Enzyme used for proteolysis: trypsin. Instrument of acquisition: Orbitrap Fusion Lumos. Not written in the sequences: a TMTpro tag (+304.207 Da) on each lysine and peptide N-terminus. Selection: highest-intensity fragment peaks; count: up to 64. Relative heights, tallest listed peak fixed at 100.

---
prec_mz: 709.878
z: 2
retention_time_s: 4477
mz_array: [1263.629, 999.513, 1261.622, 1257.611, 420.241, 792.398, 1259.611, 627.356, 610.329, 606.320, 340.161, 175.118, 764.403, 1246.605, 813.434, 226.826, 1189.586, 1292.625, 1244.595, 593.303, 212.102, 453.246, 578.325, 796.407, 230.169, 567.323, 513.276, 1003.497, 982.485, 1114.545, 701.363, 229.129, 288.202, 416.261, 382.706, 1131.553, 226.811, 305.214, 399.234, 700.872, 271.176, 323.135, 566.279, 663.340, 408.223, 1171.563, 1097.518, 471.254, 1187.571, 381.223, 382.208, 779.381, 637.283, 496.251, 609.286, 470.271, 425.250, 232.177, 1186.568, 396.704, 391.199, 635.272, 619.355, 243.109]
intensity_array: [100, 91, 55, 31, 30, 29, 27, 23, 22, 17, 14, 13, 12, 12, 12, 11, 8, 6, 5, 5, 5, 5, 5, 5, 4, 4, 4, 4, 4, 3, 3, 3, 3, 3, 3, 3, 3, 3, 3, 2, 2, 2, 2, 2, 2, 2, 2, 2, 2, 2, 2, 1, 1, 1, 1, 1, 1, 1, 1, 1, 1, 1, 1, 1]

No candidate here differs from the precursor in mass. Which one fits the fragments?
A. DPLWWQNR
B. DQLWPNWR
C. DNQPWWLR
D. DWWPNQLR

D, that is, DWWPNQLR. Series b and y, matched ions: 3 for A, 3 for B, 5 for C and 11 for D.

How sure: almost certain
Peak annotations: 175.118 = y(1) | 212.102 = int(PN) | 243.109 = int(NQ) | 271.176 = y(2)-NH3 | 288.202 = y(2) | 305.214 = cleaved tag | 340.161 = int(PNQ) | 399.234 = y(3)-NH3 | 416.261 = y(3) | 420.241 = b(1) | 453.246 = int(PNQL) | 513.276 = y(4)-NH3 | 578.325 = a(2) | 606.320 = b(2) | 610.329 = y(5)-NH3 | 627.356 = y(5) | 700.872 = precursor-H2O^2 | 701.363 = precursor-NH3^2 | 764.403 = a(3) | 792.398 = b(3) | 796.407 = y(6)-NH3 | 813.434 = y(6) | 982.485 = y(7)-NH3 | 999.513 = y(7) | 1003.497 = b(5) | 1131.553 = b(6)